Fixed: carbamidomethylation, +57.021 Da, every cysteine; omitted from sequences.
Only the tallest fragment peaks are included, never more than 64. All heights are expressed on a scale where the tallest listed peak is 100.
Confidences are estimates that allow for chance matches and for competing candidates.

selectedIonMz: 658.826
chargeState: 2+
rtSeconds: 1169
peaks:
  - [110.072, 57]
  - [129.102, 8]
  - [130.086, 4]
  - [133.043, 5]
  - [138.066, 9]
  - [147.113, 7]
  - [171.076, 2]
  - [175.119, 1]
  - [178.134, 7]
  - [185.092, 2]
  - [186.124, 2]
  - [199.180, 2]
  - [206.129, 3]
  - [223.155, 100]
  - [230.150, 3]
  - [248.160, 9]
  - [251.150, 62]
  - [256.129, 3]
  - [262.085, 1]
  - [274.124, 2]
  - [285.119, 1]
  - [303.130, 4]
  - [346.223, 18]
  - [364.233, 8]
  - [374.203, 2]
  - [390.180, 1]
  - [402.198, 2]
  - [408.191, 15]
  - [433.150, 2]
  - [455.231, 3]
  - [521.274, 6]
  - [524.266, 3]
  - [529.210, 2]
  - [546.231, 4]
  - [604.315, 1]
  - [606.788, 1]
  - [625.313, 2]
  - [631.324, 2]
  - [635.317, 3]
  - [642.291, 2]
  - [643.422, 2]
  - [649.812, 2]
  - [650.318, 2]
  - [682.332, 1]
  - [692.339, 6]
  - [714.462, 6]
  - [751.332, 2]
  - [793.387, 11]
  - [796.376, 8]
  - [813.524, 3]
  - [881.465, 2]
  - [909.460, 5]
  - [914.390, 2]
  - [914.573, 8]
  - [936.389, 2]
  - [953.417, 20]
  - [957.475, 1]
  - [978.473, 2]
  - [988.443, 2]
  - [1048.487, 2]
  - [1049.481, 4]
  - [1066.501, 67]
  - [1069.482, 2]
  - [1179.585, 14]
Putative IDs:
1. HILCTGNLCTK (prob. 99%)
Chemical formula: C54H93N17O17S2
Explained intensity: 84%
Protein's organism: Homo sapiens
Measured neutral mass: 1315.637 Da
Order not shown by the fragments: none
Explained peaks: H immonium at 110.072, y1-H2O at 129.102, y1-NH3 at 130.086, C(cam) immonium at 133.043, y1 at 147.113, a2 at 223.155, y2-H2O at 230.150, y2 at 248.160, b2 at 251.150, internal-CT at 262.085, b3-H2O at 346.223, b3 at 364.233, y3-H2O at 390.180, y3 at 408.191, internal-CTGN at 433.150, b8++ at 455.231, y4 at 521.274, b4 at 524.266, b5 at 625.313, y5 at 635.317, parent-NH3++ at 650.318, b6 at 682.332, y6 at 692.339, y7 at 793.387, b7 at 796.376, a8 at 881.465, b8 at 909.460, y8-NH3 at 936.389, y8 at 953.417, y9-H2O at 1048.487, y9-NH3 at 1049.481, y9 at 1066.501, b9 at 1069.482, y10 at 1179.585

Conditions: This one is from Homo sapiens. Conditions of this sample: run type: fraction series; strain: Hep3B; material: cells; health: hepatocellular carcinoma; method: Q Exactive, data-dependent LC-MS/MS; fraction: fraction 9. Dissociation method: HCD.